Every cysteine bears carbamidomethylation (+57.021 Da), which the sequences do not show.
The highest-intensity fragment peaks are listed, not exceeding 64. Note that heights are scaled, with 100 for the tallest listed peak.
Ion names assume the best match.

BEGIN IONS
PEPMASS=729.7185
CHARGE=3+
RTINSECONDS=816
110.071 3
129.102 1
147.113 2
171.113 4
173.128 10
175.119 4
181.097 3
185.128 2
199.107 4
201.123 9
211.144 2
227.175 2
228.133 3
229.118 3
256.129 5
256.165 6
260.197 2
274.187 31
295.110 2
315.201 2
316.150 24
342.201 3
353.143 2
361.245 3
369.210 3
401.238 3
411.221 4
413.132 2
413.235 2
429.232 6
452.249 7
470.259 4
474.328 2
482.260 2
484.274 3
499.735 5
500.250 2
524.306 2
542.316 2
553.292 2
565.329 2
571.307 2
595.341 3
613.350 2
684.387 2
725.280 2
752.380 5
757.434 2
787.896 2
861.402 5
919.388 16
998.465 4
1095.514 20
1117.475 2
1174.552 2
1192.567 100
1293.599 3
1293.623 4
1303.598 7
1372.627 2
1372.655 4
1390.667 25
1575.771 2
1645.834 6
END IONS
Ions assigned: 175.119 [y1 +R], 274.187 [y2 +V], 861.402 [y7], 998.465 [y8 +H], 499.735 [y8^2], 1095.514 [y9 +P], 1192.567 [y10 +P], 1293.623 [y11 +T], 1390.667 [y12 +P], 752.380 [y13^2 +L], 787.896 [y14^2 +A], 1645.834 [y15 +A], 201.123 [b2 +SL], 316.150 [b3 +D], 429.232 [b4 +L], 542.316 [b5 +L], 613.350 [b6 +A], 684.387 [b7 +A], 500.250 [y4-H2O], 1174.552 [y10-H2O], 1372.655 [y12-H2O], 411.221 [b4-H2O], 524.306 [b5-H2O], 595.341 [b6-H2O], 173.128 [a2], 401.238 [a4], 171.113 [PT-CO internal], 181.097 [PT-H2O internal], 185.128 [LA internal], 199.107 [PT internal], 211.144 [LP internal], 227.175 [LL internal], 229.118 [LD internal], 256.165 [LAA internal], 342.201 [LDL internal], 110.071 [H immonium]
ID: SLDLLAALPTPPHNQTEDVR
Probability: 0.99
Alternative assignments: none close
Modifications: none
Precursor neutral mass: 2186.134 Da
Order taken from the database: S1-L2, N14-D18

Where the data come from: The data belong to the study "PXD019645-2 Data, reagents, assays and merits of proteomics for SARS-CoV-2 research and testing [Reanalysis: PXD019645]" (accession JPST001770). Proteins were cut into peptides with trypsin. Run on Orbitrap Fusion Lumos.